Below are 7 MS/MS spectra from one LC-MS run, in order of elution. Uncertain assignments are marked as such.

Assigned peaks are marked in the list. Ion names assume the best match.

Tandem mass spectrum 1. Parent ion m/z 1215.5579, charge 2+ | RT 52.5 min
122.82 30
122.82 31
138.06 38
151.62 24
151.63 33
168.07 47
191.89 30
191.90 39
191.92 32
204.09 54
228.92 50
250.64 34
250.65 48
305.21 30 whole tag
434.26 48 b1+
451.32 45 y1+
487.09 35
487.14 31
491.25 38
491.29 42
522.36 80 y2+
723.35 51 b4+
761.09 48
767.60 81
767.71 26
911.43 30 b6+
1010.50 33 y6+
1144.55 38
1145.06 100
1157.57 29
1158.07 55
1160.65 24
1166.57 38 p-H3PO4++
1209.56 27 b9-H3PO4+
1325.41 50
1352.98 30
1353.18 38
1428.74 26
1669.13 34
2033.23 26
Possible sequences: {"[+304.2071]-ESSDSTNT[+79.9663]TIEDEDAK[+304.2071]": "45%", "[+304.2071]-ESSDSTNTT[+79.9663]IEDEDAK[+304.2071]": "30%", "[+304.2071]-ESSDS[+79.9663]TNTTIEDEDAK[+304.2071]": "10%"}
The peaks do not settle the modification site.
Species: Mus musculus

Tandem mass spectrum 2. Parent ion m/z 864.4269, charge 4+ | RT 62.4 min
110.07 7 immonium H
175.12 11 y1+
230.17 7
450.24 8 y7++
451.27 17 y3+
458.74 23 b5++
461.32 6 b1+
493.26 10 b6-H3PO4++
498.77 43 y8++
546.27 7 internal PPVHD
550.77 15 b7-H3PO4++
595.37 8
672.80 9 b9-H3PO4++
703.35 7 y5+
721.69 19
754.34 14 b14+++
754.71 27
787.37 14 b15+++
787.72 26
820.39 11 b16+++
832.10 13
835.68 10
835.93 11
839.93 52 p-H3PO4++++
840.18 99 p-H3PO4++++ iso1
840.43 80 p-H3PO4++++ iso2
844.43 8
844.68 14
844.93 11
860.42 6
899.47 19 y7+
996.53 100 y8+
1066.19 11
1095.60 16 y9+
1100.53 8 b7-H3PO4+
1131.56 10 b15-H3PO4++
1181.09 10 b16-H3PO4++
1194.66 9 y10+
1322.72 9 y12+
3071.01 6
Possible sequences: {"[+304.2071]-RPNEDS[+79.9663]DEDEEK[+304.2071]GAVVPPVHDIYR": "99%"}
Chemical formula: C133[13C]14H231N36[15N]4O53P
Calculated monoisotopic mass: 3453.6699 Da
Bond coverage: 10 of 23
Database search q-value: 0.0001

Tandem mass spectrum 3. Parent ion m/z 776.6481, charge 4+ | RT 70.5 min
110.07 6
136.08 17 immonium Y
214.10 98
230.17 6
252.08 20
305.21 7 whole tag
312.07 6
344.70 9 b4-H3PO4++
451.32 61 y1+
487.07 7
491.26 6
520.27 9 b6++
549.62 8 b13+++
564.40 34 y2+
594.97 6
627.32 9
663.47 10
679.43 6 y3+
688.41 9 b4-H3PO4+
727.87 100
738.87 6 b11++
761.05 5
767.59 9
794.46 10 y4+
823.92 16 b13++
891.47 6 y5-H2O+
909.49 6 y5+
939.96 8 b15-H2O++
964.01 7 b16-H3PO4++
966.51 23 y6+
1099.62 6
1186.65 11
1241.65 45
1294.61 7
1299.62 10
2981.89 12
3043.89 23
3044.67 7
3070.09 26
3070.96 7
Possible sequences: {"[+304.2071]-RGTS[+79.9663]PRPPEGGLGYSQLGDDDLK[+304.2071]": "90%", "[+304.2071]-RGT[+79.9663]SPRPPEGGLGYSQLGDDDLK[+304.2071]": "5%"}
The peaks do not settle the modification site.
Chemical formula: C118[13C]14H214N33[15N]4O46P
Calculated monoisotopic mass: 3102.5632 Da
Bond coverage: 9 of 22
Species: Mus musculus

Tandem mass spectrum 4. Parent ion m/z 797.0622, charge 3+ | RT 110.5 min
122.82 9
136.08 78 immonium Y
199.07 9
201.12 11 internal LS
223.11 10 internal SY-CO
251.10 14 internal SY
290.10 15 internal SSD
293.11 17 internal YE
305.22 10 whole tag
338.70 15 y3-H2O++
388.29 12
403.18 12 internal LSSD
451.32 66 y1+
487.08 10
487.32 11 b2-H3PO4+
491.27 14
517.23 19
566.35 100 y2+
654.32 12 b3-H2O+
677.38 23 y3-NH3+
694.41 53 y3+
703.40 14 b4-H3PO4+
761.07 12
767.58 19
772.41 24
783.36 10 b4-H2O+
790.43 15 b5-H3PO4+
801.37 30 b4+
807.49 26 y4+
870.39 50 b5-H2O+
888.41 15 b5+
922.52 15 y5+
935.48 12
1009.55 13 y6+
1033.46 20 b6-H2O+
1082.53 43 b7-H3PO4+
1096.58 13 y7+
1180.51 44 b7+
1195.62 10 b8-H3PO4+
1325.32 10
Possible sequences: {"[+304.2071]-S[+79.9663]LSESYELSSDLQDK[+304.2071]": "95%"}
Chemical formula: C87[13C]14H164N19[15N]4O40P
Calculated monoisotopic mass: 2388.1595 Da
Bond coverage: 10 of 14
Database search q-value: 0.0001
Species: Mus musculus

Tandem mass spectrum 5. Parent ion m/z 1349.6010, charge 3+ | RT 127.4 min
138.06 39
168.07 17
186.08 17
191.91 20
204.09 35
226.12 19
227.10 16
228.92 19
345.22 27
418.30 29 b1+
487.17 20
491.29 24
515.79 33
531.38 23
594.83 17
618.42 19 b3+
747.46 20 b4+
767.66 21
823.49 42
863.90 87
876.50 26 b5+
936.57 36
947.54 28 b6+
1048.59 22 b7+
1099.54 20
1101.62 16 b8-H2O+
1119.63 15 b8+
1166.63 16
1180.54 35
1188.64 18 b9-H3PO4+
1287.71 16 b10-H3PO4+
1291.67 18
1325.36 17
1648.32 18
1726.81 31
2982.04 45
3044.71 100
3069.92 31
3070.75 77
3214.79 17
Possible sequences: {"[+304.2071]-LTVEEATAS[+79.9663]VSEGGGLQGISM[+15.9949]K[+304.2071]DSDEEDEEDD": "80%"}

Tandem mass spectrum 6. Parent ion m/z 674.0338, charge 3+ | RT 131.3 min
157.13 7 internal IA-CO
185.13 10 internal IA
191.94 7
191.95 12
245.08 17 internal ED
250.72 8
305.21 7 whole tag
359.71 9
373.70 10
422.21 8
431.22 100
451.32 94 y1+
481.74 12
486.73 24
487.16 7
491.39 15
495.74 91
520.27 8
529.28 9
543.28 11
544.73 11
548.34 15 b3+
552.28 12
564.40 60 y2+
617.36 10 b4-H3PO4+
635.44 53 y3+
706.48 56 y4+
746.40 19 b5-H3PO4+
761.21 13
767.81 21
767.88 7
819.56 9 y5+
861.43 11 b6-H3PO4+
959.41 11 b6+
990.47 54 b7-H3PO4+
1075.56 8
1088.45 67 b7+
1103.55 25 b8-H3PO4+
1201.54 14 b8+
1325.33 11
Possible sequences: {"[+304.2071]-GSVS[+79.9663]EDELIAAIK[+304.2071]": "99%"}
Chemical formula: C73[13C]14H149N16[15N]4O31P
Calculated monoisotopic mass: 2019.0786 Da
Bond coverage: 8 of 12
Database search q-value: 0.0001
Species: Mus musculus

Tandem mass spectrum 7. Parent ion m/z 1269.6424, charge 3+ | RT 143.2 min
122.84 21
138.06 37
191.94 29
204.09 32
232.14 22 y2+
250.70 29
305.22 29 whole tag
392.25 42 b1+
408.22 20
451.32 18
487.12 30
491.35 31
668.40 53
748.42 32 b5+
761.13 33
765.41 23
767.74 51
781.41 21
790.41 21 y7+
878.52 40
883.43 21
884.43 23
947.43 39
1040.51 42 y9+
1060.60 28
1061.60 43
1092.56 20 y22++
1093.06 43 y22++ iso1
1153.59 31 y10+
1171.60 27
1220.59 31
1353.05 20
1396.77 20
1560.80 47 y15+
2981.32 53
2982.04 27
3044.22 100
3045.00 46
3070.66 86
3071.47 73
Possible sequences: {"[+304.2071]-SLDGAPIGVVDQS[+79.9663]PPGEGSVPGPGVISYTTIQDGR": "55%"}

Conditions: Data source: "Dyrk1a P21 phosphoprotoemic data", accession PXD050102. The specimen is from Mus musculus. Experimental condition: material: whole brain; time: postnatal day 21; extract: phosphopeptide immunoaffinity enrichment. The digest was prepared with trypsin. Spectra from Orbitrap Fusion, fragmentation method HCD.